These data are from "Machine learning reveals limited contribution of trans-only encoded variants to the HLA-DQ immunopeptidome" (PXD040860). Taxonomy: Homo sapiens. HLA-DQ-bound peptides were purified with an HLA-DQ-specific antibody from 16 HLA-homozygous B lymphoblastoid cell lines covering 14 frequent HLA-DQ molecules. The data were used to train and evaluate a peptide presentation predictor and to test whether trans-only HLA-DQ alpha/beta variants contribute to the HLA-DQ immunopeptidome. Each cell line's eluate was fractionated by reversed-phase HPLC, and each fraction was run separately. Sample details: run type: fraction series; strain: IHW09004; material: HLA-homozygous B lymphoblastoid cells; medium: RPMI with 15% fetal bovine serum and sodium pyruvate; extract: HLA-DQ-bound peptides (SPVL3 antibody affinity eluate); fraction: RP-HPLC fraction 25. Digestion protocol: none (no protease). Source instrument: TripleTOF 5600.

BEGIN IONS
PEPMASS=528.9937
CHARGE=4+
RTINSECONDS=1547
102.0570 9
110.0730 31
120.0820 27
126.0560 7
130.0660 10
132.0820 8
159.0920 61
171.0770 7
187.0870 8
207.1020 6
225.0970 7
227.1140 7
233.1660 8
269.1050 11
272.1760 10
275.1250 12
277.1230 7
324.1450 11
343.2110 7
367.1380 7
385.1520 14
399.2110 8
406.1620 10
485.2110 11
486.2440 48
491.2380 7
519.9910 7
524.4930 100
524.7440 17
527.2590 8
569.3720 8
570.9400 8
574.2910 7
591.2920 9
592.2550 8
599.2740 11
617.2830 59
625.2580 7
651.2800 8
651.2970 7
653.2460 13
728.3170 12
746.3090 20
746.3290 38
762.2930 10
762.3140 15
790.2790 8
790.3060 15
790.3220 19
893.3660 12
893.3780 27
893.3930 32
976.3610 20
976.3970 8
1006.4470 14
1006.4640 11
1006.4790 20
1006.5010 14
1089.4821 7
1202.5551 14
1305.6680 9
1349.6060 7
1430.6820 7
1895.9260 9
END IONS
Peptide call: ESWMHHWLLFEMSRHS (99%)
Modified residues: none; Molecular formula: C96H133N27O24S2; Intensity explained: 64%; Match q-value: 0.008; Precursor neutral mass: 2111.946 Da; Stretches of unproven order: E1-W3, H5-L8, R14-S16
Explained peaks: {"a(1)": 102.06, "H immonium": 110.07, "F immonium": 120.08, "W immonium": 159.09, "y(2)-H2O": 225.10, "int(MH)": 269.11, "int(HH)": 275.13, "int(FE)": 277.12, "int(HW)": 324.15, "b(3)-H2O": 385.15, "y(3)": 399.21, "int(MHH)": 406.16, "y(4)": 486.24, "precursor-H2O(4+)": 524.49, "precursor-NH3(4+)": 524.74, "y(12)(3+)": 527.26, "y(13)(3+)": 570.94, "int(HHWL)": 574.29, "int(WMHH)": 592.26, "y(5)-H2O": 599.27, "y(5)": 617.28, "b(5)-H2O": 653.25, "y(6)-H2O": 728.32, "y(6)": 746.33, "b(6)-H2O": 790.31, "y(7)": 893.39, "b(7)-H2O": 976.40, "y(8)": 1006.48, "b(8)-H2O": 1089.48, "b(9)-H2O": 1202.56}